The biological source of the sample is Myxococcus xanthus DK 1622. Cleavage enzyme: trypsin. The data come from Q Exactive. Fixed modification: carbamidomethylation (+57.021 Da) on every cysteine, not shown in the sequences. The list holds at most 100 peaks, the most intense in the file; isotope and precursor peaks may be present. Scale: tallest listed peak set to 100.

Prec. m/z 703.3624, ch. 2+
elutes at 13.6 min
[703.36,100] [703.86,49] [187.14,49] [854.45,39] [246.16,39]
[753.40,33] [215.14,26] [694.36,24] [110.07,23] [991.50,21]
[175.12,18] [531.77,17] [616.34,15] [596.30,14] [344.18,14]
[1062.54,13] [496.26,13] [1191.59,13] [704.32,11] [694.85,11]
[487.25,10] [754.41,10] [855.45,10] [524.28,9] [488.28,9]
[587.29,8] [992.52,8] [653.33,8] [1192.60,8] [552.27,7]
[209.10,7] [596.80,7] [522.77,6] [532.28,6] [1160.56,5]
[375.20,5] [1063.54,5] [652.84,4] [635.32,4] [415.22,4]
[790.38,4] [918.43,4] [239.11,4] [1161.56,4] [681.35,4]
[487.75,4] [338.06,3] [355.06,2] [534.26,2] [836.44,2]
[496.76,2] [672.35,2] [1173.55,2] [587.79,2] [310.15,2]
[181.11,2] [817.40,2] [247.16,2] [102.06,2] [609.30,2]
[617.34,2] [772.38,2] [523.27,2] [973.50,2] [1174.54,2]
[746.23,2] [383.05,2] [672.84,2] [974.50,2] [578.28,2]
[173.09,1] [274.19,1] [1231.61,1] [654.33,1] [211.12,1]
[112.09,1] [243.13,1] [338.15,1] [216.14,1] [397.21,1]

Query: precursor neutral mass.
1404.710 Da, the result of (m/z minus 1.00728) times 2.

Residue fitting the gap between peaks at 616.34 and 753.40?
gap=137.06; residue=histidine (H); residue mass=137.06

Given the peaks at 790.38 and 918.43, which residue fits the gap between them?
The gap amounts to 128.05; the matching residue is glutamine (Q) at residue mass 128.06.

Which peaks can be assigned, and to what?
{"703.36": "p++", "703.86": "p++ isotope", "187.14": "a2+", "854.45": "y7+", "246.16": "y2+", "753.40": "y6+", "215.14": "b2+", "694.36": "p-H2O++", "110.07": "imm H", "991.50": "y8+", "175.12": "y1+", "531.77": "y9++", "616.34": "y5+", "596.30": "y10++", "344.18": "b3+", "1062.54": "y9+", "496.26": "y8++", "1191.59": "y10+", "694.85": "p-H2O++ isotope", "487.25": "y8-H2O++", "754.41": "y6+ isotope", "855.45": "y7+ isotope", "524.28": "a5+", "488.28": "y4+", "587.29": "y10-H2O++", "653.33": "b6+", "1192.60": "y10+ isotope", "552.27": "b5+", "209.10": "int. AH", "596.80": "y10++ isotope", "522.77": "y9-H2O++", "532.28": "y9++ isotope", "1160.56": "b10+", "375.20": "y3+", "1063.54": "y9+ isotope", "652.84": "y11++", "635.32": "b6-H2O+", "415.22": "b4+", "790.38": "b7+", "918.43": "b8+", "239.11": "int. HT", "1161.56": "b10+ isotope", "487.75": "y8-H2O++ isotope", "534.26": "b5-H2O+", "836.44": "y7-H2O+", "496.76": "y8++ isotope", "587.79": "y10-H2O++ isotope", "310.15": "int. AHT", "181.11": "int. AH-CO", "247.16": "y2+ isotope", "102.06": "imm E", "617.34": "y5+ isotope", "772.38": "b7-H2O+", "523.27": "y9-H2O++ isotope", "973.50": "y8-H2O+", "1174.54": "y10-NH3+", "974.50": "y8-NH3+", "1231.61": "b11+", "654.33": "b6+ isotope", "211.12": "int. HT-CO", "112.09": "imm R-NH3", "243.13": "int. LE", "338.15": "int. EAH", "216.14": "b2+ isotope", "397.21": "b4-H2O+"}

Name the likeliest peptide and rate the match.
TLEAHTHQLEAR (confidence 0.99)

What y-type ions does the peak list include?
y1, y2, y3, y4, y5, y6, y7, y8, y9, y10 and y11.

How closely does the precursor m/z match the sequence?
Theoretical m/z 703.3628; mass error -0.5 ppm.

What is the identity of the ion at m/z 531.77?
m/z 531.77 corresponds to y9++, i.e. the last 9 residues (AHTHQLEAR), charge 2+.

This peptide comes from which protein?
Methyl-accepting chemotaxis protein (MCP) signaling domain (MXAN_3453, Q1D6S3), residues 426 to 437.